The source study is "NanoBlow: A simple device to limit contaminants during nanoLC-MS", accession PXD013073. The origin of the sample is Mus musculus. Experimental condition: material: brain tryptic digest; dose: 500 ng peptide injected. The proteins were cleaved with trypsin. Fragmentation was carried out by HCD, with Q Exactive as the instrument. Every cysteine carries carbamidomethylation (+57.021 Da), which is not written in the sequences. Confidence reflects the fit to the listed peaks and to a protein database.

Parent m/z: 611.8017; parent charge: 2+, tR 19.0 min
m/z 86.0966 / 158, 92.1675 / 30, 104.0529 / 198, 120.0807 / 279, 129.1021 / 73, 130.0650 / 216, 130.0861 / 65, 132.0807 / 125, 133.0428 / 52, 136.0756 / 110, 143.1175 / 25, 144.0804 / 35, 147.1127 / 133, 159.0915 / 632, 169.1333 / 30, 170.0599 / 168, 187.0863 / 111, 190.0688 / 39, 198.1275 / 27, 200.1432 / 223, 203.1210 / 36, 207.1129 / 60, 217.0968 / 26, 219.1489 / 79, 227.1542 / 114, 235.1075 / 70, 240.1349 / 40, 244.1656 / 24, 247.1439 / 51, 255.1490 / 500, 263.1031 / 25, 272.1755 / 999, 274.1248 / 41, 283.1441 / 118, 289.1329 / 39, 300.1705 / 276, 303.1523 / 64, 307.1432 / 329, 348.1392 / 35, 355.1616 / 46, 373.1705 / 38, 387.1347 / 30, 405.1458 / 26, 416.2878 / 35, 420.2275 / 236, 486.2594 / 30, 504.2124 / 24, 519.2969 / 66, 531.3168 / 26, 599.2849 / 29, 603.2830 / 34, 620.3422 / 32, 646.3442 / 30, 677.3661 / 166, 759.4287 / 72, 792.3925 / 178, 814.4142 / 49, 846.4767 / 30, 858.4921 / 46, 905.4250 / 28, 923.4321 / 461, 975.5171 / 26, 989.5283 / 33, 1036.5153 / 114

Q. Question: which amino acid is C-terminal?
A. Lysine (K).

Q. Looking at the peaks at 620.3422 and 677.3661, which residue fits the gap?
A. The residue mass of glycine (G) is 57.0215, which matches the gap of 57.0239.

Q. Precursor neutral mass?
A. Subtract 1.00728 from the m/z and multiply the result by 2: 1221.589 Da.

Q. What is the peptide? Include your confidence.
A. WLMDGTVLCK, 99%

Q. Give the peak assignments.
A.
ion	m/z
a2	272.1755
imm W	159.0915
y8	923.4321
y2	307.1432
b2	300.1705
y3	420.2275
imm M	104.0529
y7	792.3925
y6	677.3661
imm L/I	86.0966
y1	147.1127
y9	1036.5153
y1-H2O	129.1021
y4	519.2969
y1-NH3	130.0861
imm C(cam)	133.0428
y2-H2O	289.1329
int DGTV	373.1705
precursor-NH3 2+	603.2830
y5	620.3422
y8-H2O	905.4250
int MDGT	405.1458

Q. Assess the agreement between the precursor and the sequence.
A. theoretical_mz=611.8016; error=+0.2 ppm.

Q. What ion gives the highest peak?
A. Identity of m/z 272.1755: a2 - the first 2 residues (WL), charge 1+, minus CO.

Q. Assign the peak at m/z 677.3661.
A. m/z: 677.3661 | Ion: y6 | Description: the last 6 residues (GTVLCK), charge 1+